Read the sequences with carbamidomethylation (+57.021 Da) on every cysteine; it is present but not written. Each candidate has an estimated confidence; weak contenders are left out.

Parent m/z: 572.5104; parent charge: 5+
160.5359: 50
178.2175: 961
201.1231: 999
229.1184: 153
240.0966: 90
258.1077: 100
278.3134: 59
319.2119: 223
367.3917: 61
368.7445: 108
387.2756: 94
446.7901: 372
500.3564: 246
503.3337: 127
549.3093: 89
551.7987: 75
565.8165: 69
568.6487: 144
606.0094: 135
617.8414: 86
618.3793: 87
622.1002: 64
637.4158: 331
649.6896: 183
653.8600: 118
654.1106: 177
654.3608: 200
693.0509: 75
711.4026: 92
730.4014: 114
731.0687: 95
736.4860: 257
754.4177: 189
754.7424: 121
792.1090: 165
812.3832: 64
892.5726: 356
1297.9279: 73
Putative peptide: DLEQLAK(gg)MLGHSADETIGVVHLVLR [almost certain, 99%]
Chemical formula: C124H208N36O39S
Calculated mass: 2857.5120 Da
Precursor error: +1.3 ppm
Matched intensity: 59%
Bond coverage: 13 of 24
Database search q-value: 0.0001
Source protein: E3 ubiquitin-protein ligase RNF213 (RNF213, Q63HN8)
Taxon: Homo sapiens
Precursor neutral mass: 2857.516 Da
Residues whose order the peaks leave open: D1-L2, E3-A6, L9-G10, H11-S12, A13-D14, E15-T16, G18-V19, V23-R25
Fragment matches:
- a2, 201.1231
- y8^2, 446.7901
- y8, 892.5726
- y5, 637.4158
- y6, 736.4860
- y4, 500.3564
- y5^2, 319.2119
- y18^3, 649.6896
- b2, 229.1184
- y17^3, 606.0094
- y9^2, 503.3337
- y19^3, 730.4014
- y6^2, 368.7445
- int. EQ, 258.1077
- y3, 387.2756
- y13^2, 711.4026
- int. EQ-H2O, 240.0966
- y15^3, 549.3093
- y11^2, 618.3793

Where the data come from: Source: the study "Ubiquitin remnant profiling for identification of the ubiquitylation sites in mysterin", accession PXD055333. The sample analysed here came from Homo sapiens. Sample details: strain: HEK293T; material: cells; genotype: mysterin RING finger and RZ finger mutant (H4014N/H4509A) overexpression; extract: K-ε-GG ubiquitin remnant peptide enrichment. Protease for the digest: trypsin. Recorded with HCD fragmentation (instrument: Orbitrap Fusion Lumos).